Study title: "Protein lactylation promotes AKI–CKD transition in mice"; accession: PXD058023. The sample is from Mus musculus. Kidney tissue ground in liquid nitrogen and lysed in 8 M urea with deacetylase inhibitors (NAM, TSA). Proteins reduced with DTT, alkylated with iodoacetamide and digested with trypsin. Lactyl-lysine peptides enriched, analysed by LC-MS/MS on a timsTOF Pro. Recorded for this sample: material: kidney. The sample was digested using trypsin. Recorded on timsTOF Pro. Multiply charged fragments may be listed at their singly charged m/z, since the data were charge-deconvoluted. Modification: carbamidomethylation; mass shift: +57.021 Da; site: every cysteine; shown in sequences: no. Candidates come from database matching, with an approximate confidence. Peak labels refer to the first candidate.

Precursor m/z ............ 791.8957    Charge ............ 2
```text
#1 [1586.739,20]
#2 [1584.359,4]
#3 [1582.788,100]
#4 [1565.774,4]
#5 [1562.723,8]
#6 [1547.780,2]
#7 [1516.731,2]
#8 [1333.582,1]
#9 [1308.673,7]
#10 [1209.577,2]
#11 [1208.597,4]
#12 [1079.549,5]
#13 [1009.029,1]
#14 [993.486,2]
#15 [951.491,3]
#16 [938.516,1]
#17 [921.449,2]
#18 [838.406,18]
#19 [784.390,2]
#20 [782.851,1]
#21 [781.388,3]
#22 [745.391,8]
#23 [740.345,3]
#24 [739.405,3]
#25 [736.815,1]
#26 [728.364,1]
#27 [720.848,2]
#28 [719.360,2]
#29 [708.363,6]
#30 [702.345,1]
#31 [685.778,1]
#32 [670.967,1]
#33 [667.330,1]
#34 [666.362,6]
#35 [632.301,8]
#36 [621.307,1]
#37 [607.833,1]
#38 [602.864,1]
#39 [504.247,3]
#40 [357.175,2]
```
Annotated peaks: y4 (666.362), y5 +D (781.388), y6 +G (838.406), y7 +I (951.491), y8 +Q (1079.549), y9 +E (1208.597), b4 (504.247), b5 +Q (632.301), b6 +I (745.391), b6-NH3 (728.364), b7-H2O (784.390), p (1582.788), internal QVE (357.175)
Top candidate: FQVEQIGDNK(hib)YR (90%)
PTMs: hydroxyisobutyrylation on K10
Formula: C70H107N19O23
Precursor mass error: -1.2 ppm
Intensity explained: 66%
Bonds covered: 6 of 11
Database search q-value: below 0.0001
Precursor neutral mass: 1581.777 Da